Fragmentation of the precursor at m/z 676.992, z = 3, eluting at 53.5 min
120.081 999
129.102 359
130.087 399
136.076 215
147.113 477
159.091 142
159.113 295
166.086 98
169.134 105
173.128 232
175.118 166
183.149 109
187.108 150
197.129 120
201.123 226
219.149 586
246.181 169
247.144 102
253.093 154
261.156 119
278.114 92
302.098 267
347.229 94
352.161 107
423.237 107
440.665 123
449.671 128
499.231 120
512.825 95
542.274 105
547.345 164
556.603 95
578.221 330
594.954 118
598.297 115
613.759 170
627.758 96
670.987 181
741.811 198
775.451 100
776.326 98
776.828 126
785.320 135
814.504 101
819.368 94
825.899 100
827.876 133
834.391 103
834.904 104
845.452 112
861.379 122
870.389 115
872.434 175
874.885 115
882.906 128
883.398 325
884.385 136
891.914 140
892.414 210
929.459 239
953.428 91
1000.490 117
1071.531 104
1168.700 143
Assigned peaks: 120.081 immonium F | 219.149 a2 | 147.113 y1 | 130.087 y1-NH3 | 129.102 y1-H2O | 578.221 b9++ | 883.398 b15-H2O++ | 173.128 internal SL-CO | 201.123 internal SL | 892.414 y15++ M+1 | 741.811 b12++ | 670.987 parent-H2O+++ | 246.181 y2 | 547.345 y5 | 253.093 internal DH | 891.914 y15++ | 785.320 b13++ | 882.906 y15-H2O++ | 449.671 b7++ | 776.828 b13-NH3++ | 440.665 b7-H2O++ | 499.231 b4 | 598.297 b5 | 352.161 internal VDH | 834.391 y14++ | 247.144 b2 | 775.451 y7 | 825.899 y14-NH3++ | 776.326 b13-H2O++ | 627.758 b10++ | 556.603 y14+++ | 347.229 y3
Match: FVDHVFDEQVIDSLTVK with a calcium ion in place of two protons (+37.947 Da); the site is not settled
How sure: fairly high, 90%
From protein: Dolichyl-diphosphooligosaccharide--protein glycosyltransferase subunit 1 (RPN1, P04843)
Position in protein: 355-371
Species: Homo sapiens

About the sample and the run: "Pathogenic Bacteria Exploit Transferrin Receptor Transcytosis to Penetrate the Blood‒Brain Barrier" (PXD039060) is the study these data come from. This sample is of Homo sapiens origin. Conditions of this sample: strain: HBMEC (human brain microvascular endothelial cells). Digestion was done with trypsin. The spectra come from Q Exactive HF, and fragmentation was by HCD.